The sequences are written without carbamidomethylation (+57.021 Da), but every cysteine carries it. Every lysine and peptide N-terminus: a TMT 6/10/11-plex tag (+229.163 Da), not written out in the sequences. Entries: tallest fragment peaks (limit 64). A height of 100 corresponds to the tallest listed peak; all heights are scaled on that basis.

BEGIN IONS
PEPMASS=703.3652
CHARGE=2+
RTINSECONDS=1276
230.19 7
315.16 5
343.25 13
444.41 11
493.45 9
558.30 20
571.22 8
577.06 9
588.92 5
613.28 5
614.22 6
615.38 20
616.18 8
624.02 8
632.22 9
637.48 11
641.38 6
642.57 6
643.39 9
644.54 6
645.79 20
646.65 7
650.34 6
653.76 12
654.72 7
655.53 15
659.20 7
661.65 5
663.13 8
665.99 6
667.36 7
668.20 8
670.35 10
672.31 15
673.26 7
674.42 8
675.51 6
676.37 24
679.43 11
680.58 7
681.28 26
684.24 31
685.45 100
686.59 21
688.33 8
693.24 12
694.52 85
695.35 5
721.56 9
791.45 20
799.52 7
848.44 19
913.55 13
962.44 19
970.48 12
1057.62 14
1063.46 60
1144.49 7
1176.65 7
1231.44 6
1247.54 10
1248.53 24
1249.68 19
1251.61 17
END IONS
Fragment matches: {"493.45": "y5", "791.45": "y8 +PSN", "848.44": "y9 +G", "962.44": "y10 +N", "1063.46": "y11 +T", "343.25": "b1 +L", "444.41": "b2 +T", "558.30": "b3 +N", "615.38": "b4 +G", "799.52": "b6 +PS", "913.55": "b7 +N", "970.48": "b8 +G", "1057.62": "b9 +S", "1144.49": "b10 +S", "676.37": "y7-H2O", "315.16": "a1", "694.52": "precursor-H2O++"}
Top candidate: LTNGPSNGSSSR (confident, 99%)
Modifications: only the fixed ones
Formula: C53[13C]4H97N18[15N]O22
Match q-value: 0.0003
Taxon: Homo sapiens
Order not shown by the fragments: P5-S6, S11-R12

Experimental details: The specimen is from Homo sapiens. Conditions of this sample: fraction: 18. enzyme=trypsin. The instrument was Orbitrap Fusion Lumos, and the fragmentation method was CID. Expect fragment mass errors of up to 0.5 m/z.